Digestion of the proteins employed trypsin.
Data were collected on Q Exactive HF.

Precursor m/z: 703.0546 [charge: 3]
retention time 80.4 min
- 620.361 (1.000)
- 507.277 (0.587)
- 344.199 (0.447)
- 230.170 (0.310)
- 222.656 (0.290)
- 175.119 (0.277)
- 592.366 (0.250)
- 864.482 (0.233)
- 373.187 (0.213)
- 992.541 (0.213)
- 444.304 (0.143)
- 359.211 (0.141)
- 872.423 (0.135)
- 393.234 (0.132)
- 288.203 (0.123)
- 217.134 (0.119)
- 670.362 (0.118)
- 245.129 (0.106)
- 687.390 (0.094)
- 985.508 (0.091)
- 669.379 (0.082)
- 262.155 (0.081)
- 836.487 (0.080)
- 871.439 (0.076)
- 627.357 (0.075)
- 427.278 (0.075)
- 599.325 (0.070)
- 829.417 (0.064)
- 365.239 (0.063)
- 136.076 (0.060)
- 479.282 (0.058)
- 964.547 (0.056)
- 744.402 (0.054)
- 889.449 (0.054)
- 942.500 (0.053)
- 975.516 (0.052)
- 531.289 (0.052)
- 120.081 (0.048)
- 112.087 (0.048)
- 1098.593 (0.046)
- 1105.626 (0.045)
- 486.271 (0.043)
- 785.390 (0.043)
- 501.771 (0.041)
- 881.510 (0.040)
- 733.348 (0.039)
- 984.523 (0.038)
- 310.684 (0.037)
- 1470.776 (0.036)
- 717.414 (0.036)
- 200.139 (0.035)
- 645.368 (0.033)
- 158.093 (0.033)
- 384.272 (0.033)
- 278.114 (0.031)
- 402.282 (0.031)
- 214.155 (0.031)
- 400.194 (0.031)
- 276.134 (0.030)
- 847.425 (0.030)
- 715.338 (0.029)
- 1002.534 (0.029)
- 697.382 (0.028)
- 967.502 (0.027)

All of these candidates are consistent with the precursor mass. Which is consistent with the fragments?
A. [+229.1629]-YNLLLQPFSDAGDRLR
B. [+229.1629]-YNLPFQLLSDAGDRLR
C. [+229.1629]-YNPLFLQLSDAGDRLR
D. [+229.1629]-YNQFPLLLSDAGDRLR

B. b and y ions matched in the spectrum: 11 for A, 17 for B, 14 for C and 13 for D.

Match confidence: 99%
Assignments:
* 112.087 = immonium R-NH3
* 120.081 = immonium F
* 136.076 = immonium Y
* 158.093 = y1-NH3
* 175.119 = y1
* 217.134 = internal-PF-CO
* 222.656 = y3++
* 230.170 = cleaved tag
* 245.129 = internal-PF
* 276.134 = internal-FQ
* 288.203 = y2
* 344.199 = y6++
* 365.239 = a1
* 373.187 = internal-PFQ
* 393.234 = b1
* 400.194 = internal-AGDR
* 427.278 = y3-NH3
* 444.304 = y3
* 479.282 = a2
* 486.271 = internal-LPFQ
* 501.771 = y9++
* 507.277 = b2
* 592.366 = a3
* 599.325 = y5-NH3
* 620.361 = b3
* 669.379 = y6-H2O
* 670.362 = y6-NH3
* 687.390 = y6
* 697.382 = parent-NH3+++
* 717.414 = b4
* 744.402 = y13++
* 785.390 = y7-NH3
* 836.487 = a5
* 864.482 = b5
* 871.439 = y8-H2O
* 872.423 = y8-NH3
* 889.449 = y8
* 964.547 = a6
* 975.516 = b6-NH3
* 984.523 = y9-H2O
* 985.508 = y9-NH3
* 992.541 = b6
* 1002.534 = y9
* 1098.593 = y10-NH3
* 1105.626 = b7
* 1470.776 = y13-NH3